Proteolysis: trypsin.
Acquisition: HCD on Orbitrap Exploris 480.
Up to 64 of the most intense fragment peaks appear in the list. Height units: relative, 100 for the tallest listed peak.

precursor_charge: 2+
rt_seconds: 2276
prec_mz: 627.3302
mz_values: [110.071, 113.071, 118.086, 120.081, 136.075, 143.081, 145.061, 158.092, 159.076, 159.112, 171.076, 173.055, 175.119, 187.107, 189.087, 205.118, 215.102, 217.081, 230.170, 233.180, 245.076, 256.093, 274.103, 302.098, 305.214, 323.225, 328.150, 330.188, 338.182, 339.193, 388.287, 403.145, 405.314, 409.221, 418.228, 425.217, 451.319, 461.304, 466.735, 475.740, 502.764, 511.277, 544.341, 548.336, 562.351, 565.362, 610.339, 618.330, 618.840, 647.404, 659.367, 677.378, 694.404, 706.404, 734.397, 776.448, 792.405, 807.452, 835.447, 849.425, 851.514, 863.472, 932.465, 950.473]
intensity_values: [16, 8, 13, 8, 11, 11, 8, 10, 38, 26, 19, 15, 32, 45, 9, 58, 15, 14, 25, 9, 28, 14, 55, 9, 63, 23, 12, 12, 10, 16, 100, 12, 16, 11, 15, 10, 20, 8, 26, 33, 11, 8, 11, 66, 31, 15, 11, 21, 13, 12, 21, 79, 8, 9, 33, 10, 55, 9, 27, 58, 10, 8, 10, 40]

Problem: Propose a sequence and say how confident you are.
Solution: TGDEK(+304.21)DVSV (prob. 99%)

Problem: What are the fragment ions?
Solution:
- 118.086: y1
- 159.076: b2
- 187.107: y2-H2O
- 205.118: y2
- 256.093: b3-H2O
- 274.103: b3
- 302.098: GDE internal
- 305.214: cleaved tag
- 403.145: b4
- 409.221: b5-H2O^2
- 418.228: b5^2
- 466.735: b6-H2O^2
- 475.740: b6^2
- 618.330: prec-H2O^2
- 647.404: K(+304.21)DV internal
- 659.367: DEK(+304.21)-H2O internal
- 677.378: DEK(+304.21) internal
- 734.397: GDEK(+304.21) internal
- 776.448: EK(+304.21)DV internal
- 792.405: DEK(+304.21)D internal
- 807.452: a5
- 835.447: b5
- 851.514: y5
- 932.465: b6-H2O
- 950.473: b6

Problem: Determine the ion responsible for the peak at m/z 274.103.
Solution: The peak at m/z 274.103 is assigned to b3, which represents the first 3 residues (TGD), charge 1+.

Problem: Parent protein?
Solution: Hsp90 co-chaperone Cdc37 (CDC37, Q16543), residues 370 to 378.

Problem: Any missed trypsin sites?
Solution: It contains 1, located after K5.

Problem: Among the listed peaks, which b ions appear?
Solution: b2, b3, b4, b5 and b6.